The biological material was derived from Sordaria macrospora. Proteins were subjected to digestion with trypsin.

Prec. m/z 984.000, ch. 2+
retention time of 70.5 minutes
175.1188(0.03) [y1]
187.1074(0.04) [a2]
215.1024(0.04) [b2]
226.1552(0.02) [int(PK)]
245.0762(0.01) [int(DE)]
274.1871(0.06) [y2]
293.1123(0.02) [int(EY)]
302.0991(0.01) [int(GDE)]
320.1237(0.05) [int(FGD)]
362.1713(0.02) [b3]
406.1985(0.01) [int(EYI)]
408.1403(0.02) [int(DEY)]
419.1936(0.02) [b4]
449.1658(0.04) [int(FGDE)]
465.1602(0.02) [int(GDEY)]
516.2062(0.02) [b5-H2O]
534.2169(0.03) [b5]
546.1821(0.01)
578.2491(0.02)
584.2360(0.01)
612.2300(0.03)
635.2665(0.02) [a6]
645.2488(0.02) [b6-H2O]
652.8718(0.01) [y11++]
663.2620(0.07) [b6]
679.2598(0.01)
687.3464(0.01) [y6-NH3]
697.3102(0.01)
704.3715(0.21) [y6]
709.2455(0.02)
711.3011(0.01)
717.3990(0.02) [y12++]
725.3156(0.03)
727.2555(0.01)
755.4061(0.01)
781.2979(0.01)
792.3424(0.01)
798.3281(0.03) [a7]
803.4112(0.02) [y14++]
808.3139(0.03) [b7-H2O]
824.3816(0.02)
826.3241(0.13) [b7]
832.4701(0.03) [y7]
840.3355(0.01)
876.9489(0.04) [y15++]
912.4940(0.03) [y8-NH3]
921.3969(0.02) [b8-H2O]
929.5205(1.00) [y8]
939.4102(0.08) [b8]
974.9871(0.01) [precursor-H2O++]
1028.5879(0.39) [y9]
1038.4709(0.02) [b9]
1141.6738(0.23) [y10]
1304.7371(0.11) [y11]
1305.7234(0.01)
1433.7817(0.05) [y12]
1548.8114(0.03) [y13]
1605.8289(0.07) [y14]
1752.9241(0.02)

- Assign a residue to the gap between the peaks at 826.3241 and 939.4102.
  Spacing 113.0861 -> leucine or isoleucine (L/I), residue mass 113.0841.

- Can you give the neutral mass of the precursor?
  Evaluating 2 × (m/z − 1.00728) gives 1965.985 Da.

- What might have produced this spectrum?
  DVFGDEYIVPKPGFEVR - 99%

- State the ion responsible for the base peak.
  What appears at m/z 929.5205 is y8, namely the last 8 residues (PKPGFEVR), charge 1+.

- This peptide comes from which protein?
  Actin-related protein 4 (SMACR_05805, A0A8S8ZLA6), residues 59 to 75.